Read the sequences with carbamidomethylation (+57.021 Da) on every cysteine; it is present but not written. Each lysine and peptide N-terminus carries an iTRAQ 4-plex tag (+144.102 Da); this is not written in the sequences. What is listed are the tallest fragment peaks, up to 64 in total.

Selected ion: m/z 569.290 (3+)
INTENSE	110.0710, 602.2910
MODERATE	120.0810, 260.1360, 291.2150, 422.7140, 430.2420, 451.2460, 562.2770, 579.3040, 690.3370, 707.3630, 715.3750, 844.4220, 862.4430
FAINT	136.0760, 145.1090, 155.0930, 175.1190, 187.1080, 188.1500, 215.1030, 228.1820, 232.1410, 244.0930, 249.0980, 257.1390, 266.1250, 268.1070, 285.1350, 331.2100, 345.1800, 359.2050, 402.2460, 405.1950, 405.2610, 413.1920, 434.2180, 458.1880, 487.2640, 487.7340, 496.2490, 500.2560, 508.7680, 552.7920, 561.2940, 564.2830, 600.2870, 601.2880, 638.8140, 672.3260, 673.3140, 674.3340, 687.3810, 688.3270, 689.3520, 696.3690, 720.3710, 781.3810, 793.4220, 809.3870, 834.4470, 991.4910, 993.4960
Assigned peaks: Imm-H at 110.0710, Imm-F at 120.0810, cleaved tag at 145.1090, a1 at 232.1410, int. AGD at 244.0930, int. FH-CO at 257.1390, b1 at 260.1360, int. HQ at 266.1250, int. FH at 285.1350, y1 at 291.2150, a2 at 331.2100, b2 at 359.2050, a3 at 402.2460, int. FHQ at 413.1920, y5^2 at 422.7140, b3 at 430.2420, y2-NH3 at 434.2180, y2 at 451.2460, b4 at 487.2640, y6-NH3^2 at 487.7340, y6^2 at 496.2490, b8^2 at 500.2560, y7^2 at 552.7920, y3-H2O at 561.2940, y3-NH3 at 562.2770, b9^2 at 564.2830, y3 at 579.3040, b5 at 602.2910, y9^2 at 638.8140, y10^2 at 674.3340, a6 at 687.3810, y4-H2O at 689.3520, y4-NH3 at 690.3370, y4 at 707.3630, b6 at 715.3750, a7 at 834.4470, y5 at 844.4220, b7 at 862.4430, y6 at 991.4910
Top hit: DVAGDIFHQQCK
How sure: 99%
Modified residues: only the fixed ones; Chemical formula: C68[13C]6H116N20[15N]2O22S; Calculated mass: 1704.8497 Da; Matched intensity: 85%; Bond coverage: 11 of 11; Organism: Mus musculus; Observed mass: 1704.848 Da; Order not fixed by the main ion series: none

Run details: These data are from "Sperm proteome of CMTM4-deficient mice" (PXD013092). The origin of the sample is Mus musculus. Pooled sperm proteins reduced with DTT, alkylated with iodoacetamide, trypsin digested overnight, iTRAQ labelled; analysed on a Q Exactive. Proteins were digested with trypsin. Mass spectrometer used: Q Exactive.